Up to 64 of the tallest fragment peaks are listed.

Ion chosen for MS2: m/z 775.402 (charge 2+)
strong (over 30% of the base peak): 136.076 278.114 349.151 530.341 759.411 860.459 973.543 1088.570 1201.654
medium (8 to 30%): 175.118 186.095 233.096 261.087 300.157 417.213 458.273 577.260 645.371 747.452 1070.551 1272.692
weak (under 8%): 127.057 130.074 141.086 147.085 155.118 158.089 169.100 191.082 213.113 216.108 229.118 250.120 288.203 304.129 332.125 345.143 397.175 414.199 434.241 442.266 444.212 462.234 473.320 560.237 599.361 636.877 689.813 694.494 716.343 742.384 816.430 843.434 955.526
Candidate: YNALDLTNNGK[Carboxymethyl]LR, probability 55%
Precursor neutral mass: 1548.789 Da
Annotation:
imm. Y: 136.076
y1: 175.118
internal LD: 229.118
a2: 250.120
b2-NH3: 261.087
b2: 278.114
y2: 288.203
internal ALD: 300.157
b3-NH3: 332.125
b3: 349.151
internal NALD: 414.199
a4: 434.241
internal DLTN: 444.212
b4: 462.234
b5-NH3: 560.237
b5: 577.260
y5: 645.371
y6-NH3: 742.384
y6: 759.411
y7-NH3: 843.434
y7: 860.459
y8-H2O: 955.526
y8: 973.543
y9-H2O: 1070.551
y9: 1088.570
y10: 1201.654
y11: 1272.692

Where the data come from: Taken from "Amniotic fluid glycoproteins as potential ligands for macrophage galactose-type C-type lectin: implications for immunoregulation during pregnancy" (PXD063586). The origin of the sample is Homo sapiens. Conditions of this sample: material: amniotic fluid. enzyme=trypsin. The instrument was Orbitrap Exploris 480.